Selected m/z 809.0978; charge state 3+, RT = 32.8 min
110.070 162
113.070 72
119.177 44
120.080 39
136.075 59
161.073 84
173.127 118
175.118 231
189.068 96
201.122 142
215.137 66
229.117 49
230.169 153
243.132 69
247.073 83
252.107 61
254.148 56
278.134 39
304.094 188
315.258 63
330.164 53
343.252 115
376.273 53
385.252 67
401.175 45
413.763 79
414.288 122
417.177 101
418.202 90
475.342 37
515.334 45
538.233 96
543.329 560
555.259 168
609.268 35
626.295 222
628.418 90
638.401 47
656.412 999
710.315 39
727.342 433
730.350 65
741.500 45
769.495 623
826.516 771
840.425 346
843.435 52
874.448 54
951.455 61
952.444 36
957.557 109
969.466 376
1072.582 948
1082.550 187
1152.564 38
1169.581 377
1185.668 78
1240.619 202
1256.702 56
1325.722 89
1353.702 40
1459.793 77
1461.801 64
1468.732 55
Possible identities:
- [TMT6plex]-IAELLGMDLASLEITAHNER | very high
Molecular formula: C102[13C]4H178N27[15N]O34S
Calculated mass: 2424.2886 Da
Error: -7.0 ppm
Bond coverage: 18 of 19
Precursor neutral mass: 2424.272 Da
Fragment annotation: 110.070 imm(H); 161.073 int. GM-CO; 173.127 int. SL-CO; 175.118 y1; 189.068 int. GM; 201.122 int. SL; 215.137 int. IT; 229.117 int. DL; 230.169 intact tag; 243.132 int. EL; 247.073 int. MD; 252.107 int. HN; 278.134 y4 2+; 304.094 int. GMD; 315.258 a1; 330.164 int. SLE; 343.252 b1; 401.175 y3-NH3; 414.288 b2; 417.177 int. LGMD; 418.202 y3; 515.334 a3; 538.233 y4-NH3; 543.329 b3; 555.259 y4; 609.268 y5-NH3; 626.295 y5; 628.418 a4; 638.401 b4-H2O; 656.412 b4; 710.315 y6-NH3; 727.342 y6; 741.500 a5; 769.495 b5; 826.516 b6; 840.425 y7; 951.455 y8-H2O; 952.444 y8-NH3; 957.557 b7; 969.466 y8; 1072.582 b8; 1082.550 y9; 1152.564 y10-NH3; 1169.581 y10; 1185.668 b9; 1240.619 y11; 1256.702 b10; 1325.722 b11-H2O; 1353.702 y12; 1468.732 y13

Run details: They suggest casein labelled with tandem mass tags (TMT) and measured in four runs, possibly as a method or standard test. The enzyme used for digestion was trypsin. Ions fragmented via HCD.